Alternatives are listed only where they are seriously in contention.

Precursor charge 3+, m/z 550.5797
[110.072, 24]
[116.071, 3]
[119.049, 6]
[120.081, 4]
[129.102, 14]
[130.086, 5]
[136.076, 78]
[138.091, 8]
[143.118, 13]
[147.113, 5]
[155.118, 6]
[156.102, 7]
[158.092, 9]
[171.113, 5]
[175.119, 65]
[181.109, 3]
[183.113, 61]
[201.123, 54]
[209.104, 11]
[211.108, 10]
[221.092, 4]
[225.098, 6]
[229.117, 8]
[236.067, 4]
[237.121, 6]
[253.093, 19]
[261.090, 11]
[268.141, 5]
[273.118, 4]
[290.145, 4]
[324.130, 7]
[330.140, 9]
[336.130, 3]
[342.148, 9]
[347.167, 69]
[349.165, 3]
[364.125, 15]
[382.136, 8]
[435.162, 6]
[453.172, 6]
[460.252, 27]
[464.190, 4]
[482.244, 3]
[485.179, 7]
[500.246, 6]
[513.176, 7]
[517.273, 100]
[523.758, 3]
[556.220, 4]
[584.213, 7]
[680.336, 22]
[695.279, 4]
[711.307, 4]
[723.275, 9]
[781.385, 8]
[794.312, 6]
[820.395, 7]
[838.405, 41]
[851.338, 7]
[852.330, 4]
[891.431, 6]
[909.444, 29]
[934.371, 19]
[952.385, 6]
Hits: {"EVMEDHAGTYGLGDR": "very high, 99%"}
Calculated mass: 1648.7151 Da; Cleavages seen: 11 of 14; Protein: Microtubule-associated protein tau (MAPT, P10636); Order not fixed by the main ion series: E1-V2, M3-D5
Peak labels: 517.273 y5, 136.076 imm. Y, 347.167 y3, 175.119 y1, 201.123 a2, 838.405 y8, 909.444 y9, 460.252 y4, 110.072 imm. H, 680.336 y6, 253.093 internal DH, 364.125 internal EDH-H2O, 143.118 internal GL-CO, 209.104 internal HA, 261.090 internal ME, 211.108 b2-H2O, 342.148 b3-H2O, 158.092 y1-NH3, 330.140 y3-NH3, 723.275 b6-H2O, 781.385 y7, 382.136 internal EDH, 229.117 b2, 324.130 internal DHA, 851.338 b8-H2O, 820.395 y8-H2O, 513.176 internal MEDH, 952.385 b9-H2O, 500.246 y5-NH3, 225.098 internal DH-CO, 891.431 y9-H2O, 794.312 b7-H2O, 453.172 internal EDHA, 171.113 internal GL, 711.307 y13^2, 273.118 y2-NH3, 290.145 y2, 221.092 internal YG, 181.109 internal HA-CO, 523.758 y10^2

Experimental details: Source species: Homo sapiens. These are HCD spectra.